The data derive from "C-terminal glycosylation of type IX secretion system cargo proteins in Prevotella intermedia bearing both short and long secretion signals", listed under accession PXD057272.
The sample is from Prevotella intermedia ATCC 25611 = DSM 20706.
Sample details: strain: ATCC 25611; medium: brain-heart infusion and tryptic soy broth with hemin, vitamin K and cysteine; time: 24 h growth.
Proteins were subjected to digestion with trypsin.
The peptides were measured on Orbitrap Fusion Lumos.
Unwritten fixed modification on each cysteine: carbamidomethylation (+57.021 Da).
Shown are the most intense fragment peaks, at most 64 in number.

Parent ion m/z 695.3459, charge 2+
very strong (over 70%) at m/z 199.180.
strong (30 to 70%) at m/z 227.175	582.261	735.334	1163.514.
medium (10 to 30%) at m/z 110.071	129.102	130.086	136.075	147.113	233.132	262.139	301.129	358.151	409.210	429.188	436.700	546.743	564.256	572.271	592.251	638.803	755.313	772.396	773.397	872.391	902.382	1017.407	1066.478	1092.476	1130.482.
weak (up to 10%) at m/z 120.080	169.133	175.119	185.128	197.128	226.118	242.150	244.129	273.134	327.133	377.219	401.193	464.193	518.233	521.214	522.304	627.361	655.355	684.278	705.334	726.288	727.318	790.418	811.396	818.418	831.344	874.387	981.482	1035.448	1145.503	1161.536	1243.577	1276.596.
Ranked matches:
- LLAGYHYYFDK - 0.99
Precursor mass error: +0.5 ppm
Intensity explained: 76%
Bonds covered: 10 of 10
Precursor neutral mass: 1388.677 Da
Fragment assignments: y1 147.113, y2 262.139, y3 409.210, y4 572.271, y5 735.334, y6 872.391, y6^2 436.700, y7 1035.448, y7^2 518.233, y8 1092.476, y8^2 546.743, y9 1163.514, y9^2 582.261, y10 1276.596, y10^2 638.803, b2 227.175, b6 655.355, b7 818.418, b8 981.482, b10 1243.577, y1-18 129.102, y1-17 130.086, y2-18 244.129, y9-18 1145.503, a2 199.180, a6 627.361, a7 790.418, int(LA) 185.128, int(LAG) 242.150, int(YH-28) 273.134, int(YH) 301.129, int(YY) 327.133, int(GYH) 358.151, int(AGYH) 429.188, int(YHY) 464.193, int(GYHY) 521.214, Imm-H 110.071, Imm-F 120.080, Imm-Y 136.075